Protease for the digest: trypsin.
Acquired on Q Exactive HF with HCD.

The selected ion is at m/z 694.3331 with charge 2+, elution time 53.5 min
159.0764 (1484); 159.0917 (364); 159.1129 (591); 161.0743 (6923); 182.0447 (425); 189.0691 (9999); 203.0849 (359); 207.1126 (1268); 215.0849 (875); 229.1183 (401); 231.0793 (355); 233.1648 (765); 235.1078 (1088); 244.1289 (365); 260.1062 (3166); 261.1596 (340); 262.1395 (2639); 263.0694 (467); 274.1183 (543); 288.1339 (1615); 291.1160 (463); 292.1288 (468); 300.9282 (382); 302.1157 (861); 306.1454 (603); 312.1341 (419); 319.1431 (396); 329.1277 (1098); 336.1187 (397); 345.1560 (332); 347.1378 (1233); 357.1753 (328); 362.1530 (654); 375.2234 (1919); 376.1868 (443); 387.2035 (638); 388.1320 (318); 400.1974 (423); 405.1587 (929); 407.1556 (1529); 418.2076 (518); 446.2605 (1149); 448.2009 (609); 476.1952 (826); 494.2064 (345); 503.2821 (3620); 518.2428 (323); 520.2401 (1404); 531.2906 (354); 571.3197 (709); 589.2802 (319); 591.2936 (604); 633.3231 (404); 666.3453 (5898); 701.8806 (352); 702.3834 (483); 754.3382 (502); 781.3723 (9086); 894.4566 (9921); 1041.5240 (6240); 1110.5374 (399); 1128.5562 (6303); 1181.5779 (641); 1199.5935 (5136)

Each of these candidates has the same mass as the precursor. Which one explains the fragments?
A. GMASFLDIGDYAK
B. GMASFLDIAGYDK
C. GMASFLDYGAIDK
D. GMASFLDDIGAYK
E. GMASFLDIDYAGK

The peptide is GMASFLDYGAIDK (C). Match counts for b and y ions: 10 for A, 11 for B, 14 for C, 10 for D and 10 for E.

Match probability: 0.99
Marked peaks: b2+ = 189.0691, y8+ = 894.4566, y7+ = 781.3723, a2+ = 161.0743, y10+ = 1128.5562, y9+ = 1041.5240, y6+ = 666.3453, y11+ = 1199.5935, y5+ = 503.2821, b3+ = 260.1062, y2+ = 262.1395, y3+ = 375.2234, internal-ASF-H2O = 288.1339, internal-DYGA = 407.1556, internal-AS = 159.0764, internal-SF-CO = 207.1126, b4+ = 347.1378, y4+ = 446.2605, b4-H2O+ = 329.1277, internal-SF = 235.1078, b5-H2O+ = 476.1952, internal-FL-CO = 233.1648, y11-H2O+ = 1181.5779, y11-H2O++ = 591.2936, internal-ASF = 306.1454, internal-YGA = 292.1288, internal-FLD = 376.1868, internal-LD = 229.1183, y10-H2O+ = 1110.5374, internal-DYG = 336.1187, a4+ = 319.1431, y2-H2O+ = 244.1289, internal-MA = 203.0849, b5+ = 494.2064, internal-FL = 261.1596, internal-GAID = 357.1753, b6-H2O+ = 589.2802